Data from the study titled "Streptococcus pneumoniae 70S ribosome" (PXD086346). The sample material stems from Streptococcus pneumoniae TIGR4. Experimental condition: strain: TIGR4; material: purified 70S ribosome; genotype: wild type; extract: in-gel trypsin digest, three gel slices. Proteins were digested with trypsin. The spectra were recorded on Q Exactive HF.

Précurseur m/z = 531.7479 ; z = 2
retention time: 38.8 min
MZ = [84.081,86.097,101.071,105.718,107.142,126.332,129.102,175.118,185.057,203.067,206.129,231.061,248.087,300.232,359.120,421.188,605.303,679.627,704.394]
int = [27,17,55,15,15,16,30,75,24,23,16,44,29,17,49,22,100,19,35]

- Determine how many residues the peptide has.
  Peptide length = 9 residues.

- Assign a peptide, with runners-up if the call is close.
  DDQVALMDR
Confidence in the match: firm

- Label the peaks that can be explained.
  y1 = 175.12, y3 = 421.19, y5 = 605.30, b2 = 231.06, b3 = 359.12, a2 = 203.07, immonium L/I = 86.10, immonium Q = 101.07